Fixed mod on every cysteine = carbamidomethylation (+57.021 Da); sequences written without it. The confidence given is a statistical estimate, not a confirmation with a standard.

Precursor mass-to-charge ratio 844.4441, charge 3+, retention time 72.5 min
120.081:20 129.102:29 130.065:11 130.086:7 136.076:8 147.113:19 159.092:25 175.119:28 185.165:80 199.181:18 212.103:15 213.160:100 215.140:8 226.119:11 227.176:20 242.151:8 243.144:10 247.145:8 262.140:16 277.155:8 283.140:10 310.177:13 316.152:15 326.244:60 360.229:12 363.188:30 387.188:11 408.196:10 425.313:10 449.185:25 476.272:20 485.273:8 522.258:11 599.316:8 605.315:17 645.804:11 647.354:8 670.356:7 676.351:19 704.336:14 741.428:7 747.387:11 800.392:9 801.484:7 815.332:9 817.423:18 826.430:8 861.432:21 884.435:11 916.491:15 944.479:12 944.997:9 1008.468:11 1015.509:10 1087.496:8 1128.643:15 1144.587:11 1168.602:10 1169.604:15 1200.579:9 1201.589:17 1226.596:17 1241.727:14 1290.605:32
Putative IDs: {"VLLVFANKQDLPNAM(ox)NAAEITDK": "almost certain, 99%"}
Modifications: oxidation on M15; Elemental formula: C111H183N29O36S; Calculated mass: 2530.3101 Da; Intensity explained: 63%; Bond coverage: 14 of 22; Residues whose order the peaks leave open: V1-L2, F5-D10, P12-A14
Peaks accounted for: 213.160: b2, 185.165: a2, 326.244: b3, 1290.605: y12, 363.188: y3, 129.102: y1-18, 861.432: y8, 476.272: y4, 227.176: LL internal, 120.081: imm F, 676.351: y6, 147.113: y1, 199.181: LL-28 internal, 1226.596: y12-64, 605.315: y5, 262.140: y2, 212.103: PN internal, 1128.643: b10, 1241.727: b11, 360.229: LVF internal, 747.387: y7, 1008.468: y9, 645.804: y12(2+), 283.140: PNA internal, 425.313: b4, 1015.509: y10-64, 243.144: NK internal, 247.145: VF internal, 215.140: IT internal, 485.273: KQDL internal, 130.086: y1-17

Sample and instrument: Sample species: Homo sapiens. Conditions of this sample: clinical group: histologically normal; time: fetal; material: liver; extract: basic reversed-phase peptide fractionation; method: basic reversed-phase fractionation, LTQ Orbitrap Elite; fraction: 03. The technique used to fragment the peptides was HCD.